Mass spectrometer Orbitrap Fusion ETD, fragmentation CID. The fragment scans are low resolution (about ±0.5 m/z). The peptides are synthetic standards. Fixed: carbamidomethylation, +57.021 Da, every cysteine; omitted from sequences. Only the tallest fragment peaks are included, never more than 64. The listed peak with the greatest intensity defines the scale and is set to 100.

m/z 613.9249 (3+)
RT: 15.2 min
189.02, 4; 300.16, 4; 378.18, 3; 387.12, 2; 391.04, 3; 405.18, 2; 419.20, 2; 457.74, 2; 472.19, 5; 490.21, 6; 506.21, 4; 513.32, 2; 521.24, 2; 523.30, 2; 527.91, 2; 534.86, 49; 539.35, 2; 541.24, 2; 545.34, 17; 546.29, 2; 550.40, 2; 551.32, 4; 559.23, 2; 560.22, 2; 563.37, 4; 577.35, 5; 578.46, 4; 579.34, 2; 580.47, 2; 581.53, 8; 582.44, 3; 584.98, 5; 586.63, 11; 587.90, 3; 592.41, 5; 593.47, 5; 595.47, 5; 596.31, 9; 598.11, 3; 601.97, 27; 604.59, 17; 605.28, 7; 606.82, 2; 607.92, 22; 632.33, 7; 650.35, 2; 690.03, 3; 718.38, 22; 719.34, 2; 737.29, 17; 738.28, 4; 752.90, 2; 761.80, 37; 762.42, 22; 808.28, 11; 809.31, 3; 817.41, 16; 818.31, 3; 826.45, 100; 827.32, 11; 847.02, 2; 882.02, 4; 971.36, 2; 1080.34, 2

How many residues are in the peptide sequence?
The peptide has 16 residues.

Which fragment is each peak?
189.02 is b2, 300.16 is b3-H2O, 405.18 is b4, 545.34 is y14-H2O 3+, 559.23 is b6-H2O, 607.92 is precursor-H2O 3+, 632.33 is y10 2+, 690.03 is y11 2+, 718.38 is y12 2+, 761.80 is y13 2+, 817.41 is y14-H2O 2+, 826.45 is y14 2+, 971.36 is b10-H2O

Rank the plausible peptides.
{"STESGDAFHGEQM[Oxidation]HYK": "95%"}

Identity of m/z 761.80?
m/z 761.80 is identified as y13 2+, representing the last 13 residues (SGDAFHGEQMHYK), charge 2+.

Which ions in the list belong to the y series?
y10, y11, y12, y13 and y14.

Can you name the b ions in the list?
b2 and b4.

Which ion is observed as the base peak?
m/z 826.45: y14 2+, the last 14 residues (ESGDAFHGEQMHYK), charge 2+.